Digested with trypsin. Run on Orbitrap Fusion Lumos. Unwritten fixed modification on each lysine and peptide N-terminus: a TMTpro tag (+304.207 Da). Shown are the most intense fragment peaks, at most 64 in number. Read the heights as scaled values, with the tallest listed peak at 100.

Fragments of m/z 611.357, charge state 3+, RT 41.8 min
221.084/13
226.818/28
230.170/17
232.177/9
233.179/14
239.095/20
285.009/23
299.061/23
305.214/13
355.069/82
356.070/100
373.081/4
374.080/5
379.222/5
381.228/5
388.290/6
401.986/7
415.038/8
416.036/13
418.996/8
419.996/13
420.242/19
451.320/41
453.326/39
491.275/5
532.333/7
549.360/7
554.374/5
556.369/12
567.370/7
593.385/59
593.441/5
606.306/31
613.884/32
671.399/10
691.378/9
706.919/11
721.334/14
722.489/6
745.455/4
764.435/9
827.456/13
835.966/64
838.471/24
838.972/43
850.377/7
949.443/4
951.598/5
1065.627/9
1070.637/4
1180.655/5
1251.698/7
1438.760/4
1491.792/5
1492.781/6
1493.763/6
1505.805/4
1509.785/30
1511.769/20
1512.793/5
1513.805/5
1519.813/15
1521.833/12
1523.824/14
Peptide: DAN[Deamidated]DEVKK
Est. probability: 99%
Runners-up: none in contention
Modifications: deamidation on N3; Calculated monoisotopic mass: 1831.0509 Da; Matched intensity: 20%; From protein: Ribosome-recycling factor (frr, P61302); Position in protein: 135-142; Taxon: Bdellovibrio bacteriovorus
Fragment assignments: 451.320: y(1); 556.369: y(4) 2+; 613.884: y(5) 2+; 671.399: y(6) 2+; 706.919: y(7) 2+; 420.242: b(1); 491.275: b(2); 606.306: b(3); 721.334: b(4); 850.377: b(5); 949.443: b(6); 691.378: b(7) 2+; 305.214: tag ion